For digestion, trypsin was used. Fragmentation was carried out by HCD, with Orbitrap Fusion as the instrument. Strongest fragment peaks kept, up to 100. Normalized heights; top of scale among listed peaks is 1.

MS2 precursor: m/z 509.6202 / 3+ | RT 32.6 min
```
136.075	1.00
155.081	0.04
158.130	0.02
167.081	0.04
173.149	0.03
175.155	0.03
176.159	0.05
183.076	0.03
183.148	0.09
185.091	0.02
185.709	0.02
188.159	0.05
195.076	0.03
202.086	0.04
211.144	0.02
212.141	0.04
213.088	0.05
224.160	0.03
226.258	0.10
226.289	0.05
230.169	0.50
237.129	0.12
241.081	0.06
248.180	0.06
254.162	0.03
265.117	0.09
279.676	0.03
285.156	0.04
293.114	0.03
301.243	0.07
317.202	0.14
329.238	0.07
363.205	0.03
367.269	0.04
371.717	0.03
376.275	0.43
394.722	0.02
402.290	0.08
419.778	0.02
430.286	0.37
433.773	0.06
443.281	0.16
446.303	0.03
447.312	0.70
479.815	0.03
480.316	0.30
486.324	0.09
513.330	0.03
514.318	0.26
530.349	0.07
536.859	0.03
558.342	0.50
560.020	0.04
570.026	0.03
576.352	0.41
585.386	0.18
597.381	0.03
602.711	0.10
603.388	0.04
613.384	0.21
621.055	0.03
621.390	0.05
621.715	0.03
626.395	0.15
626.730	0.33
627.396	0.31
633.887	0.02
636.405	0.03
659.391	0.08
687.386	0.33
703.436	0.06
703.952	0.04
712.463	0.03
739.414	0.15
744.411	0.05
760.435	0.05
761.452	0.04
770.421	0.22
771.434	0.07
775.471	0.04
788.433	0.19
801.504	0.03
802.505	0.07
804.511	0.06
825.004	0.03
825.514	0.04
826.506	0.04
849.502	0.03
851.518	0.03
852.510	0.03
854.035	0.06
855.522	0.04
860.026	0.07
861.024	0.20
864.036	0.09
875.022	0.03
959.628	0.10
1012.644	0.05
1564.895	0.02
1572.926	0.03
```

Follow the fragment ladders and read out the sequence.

The precursor has m/z 509.6202 and charge 3+, which gives a neutral mass of 1525.839 Da.

y series, read from the C-terminus, beginning at water plus a proton (19.018):
y1 376.275: +357.257 = K(+229.16)
y2 447.312: +71.037 = A
y3 576.352: +129.040 = E
y4 739.414: +163.062 = Y
The gap from the last y ion to the whole peptide (MH+) is 787.43, which corresponds to unidentified residues

For the b series, read from the N-terminus and start from a proton (1.007):
b1 317.202: +316.195 = S with the terminal +229.16
b2 430.286: +113.084 = L/I
b3 558.342: +128.056 = Q
b4 687.386: +129.044 = E
b5 788.433: +101.047 = T

This spectrum was matched to [TMT6plex]-SLQETYEAK[TMT6plex], which has a computed mass of 1525.839 Da. The ladders do not distinguish L from I.

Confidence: 99%
Fragment matches:
- 136.075: Y immonium
- 447.312: y2
- 230.169: whole tag
- 558.342: b3
- 376.275: y1
- 576.352: y3
- 430.286: b2
- 687.386: b4
- 770.421: b5-H2O
- 788.433: b5
- 739.414: y4
- 317.202: b1
- 265.117: internal TY
- 659.391: a4
- 402.290: a2
- 530.349: a3
- 760.435: a5
- 293.114: internal YE
- 224.160: y2²⁺
- 279.676: y3-H2O²⁺